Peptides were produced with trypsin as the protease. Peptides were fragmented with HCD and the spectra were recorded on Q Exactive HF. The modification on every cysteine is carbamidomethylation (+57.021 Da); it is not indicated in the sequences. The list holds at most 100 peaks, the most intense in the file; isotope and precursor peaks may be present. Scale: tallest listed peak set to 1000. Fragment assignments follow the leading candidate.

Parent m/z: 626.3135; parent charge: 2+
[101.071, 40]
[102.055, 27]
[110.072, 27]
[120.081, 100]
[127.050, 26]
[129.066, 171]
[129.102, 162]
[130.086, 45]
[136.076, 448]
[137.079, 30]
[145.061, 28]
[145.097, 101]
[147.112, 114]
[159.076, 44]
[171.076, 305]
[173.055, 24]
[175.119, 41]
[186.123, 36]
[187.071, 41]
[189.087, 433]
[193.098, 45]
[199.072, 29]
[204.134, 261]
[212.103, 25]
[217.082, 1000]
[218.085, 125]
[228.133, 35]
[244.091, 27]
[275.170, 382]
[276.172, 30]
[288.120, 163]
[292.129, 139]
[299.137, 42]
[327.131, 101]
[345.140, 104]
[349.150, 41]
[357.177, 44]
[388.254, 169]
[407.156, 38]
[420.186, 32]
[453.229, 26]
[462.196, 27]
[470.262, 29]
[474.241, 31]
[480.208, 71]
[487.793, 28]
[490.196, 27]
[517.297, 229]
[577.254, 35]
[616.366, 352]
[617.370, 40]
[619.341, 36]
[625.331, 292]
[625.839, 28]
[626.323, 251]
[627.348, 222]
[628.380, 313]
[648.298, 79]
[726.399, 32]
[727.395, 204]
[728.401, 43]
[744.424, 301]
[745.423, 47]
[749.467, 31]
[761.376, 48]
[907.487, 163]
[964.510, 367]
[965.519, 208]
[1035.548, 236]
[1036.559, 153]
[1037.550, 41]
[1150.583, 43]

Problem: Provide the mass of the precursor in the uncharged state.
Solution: 1250.612 Da, i.e. (m/z − 1.00728) × 2.

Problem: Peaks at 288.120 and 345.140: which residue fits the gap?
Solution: The gap is 57.020, which matches glycine (G), residue mass 57.021.

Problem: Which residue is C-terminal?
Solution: Residue: lysine (K).

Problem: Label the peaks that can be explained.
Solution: 147.112: y1 | 204.134: y2 | 275.170: y3 | 388.254: y4 | 517.297: y5 | 616.366: y6 | 744.424: y7 | 907.487: y8 | 964.510: y9 | 1035.548: y10 | 217.082: b2 | 288.120: b3 | 345.140: b4 | 129.102: y1-H2O | 130.086: y1-NH3 | 186.123: y2-H2O | 727.395: y7-NH3 | 474.241: y9-NH3(2+) | 199.072: b2-H2O | 327.131: b4-H2O | 490.196: b5-H2O | 189.087: a2 | 129.066: internal AG | 159.076: internal DA-CO | 187.071: internal DA | 228.133: internal QV | 244.091: internal DAG | 292.129: internal YQ | 349.150: internal GYQ | 357.177: internal QVE | 407.156: internal DAGY | 420.186: internal AGYQ | 470.262: internal QVEI | 101.071: immonium Q | 102.055: immonium E | 136.076: immonium Y | 137.079: immonium Y 13C | 218.085: b2 13C | 276.172: y3 13C | 617.370: y6 13C | 728.401: y7-NH3 13C | 745.423: y7 13C | 965.519: y9 13C | 1036.559: y10 13C

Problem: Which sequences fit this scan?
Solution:
1. TDAGYQVEIAGK, firm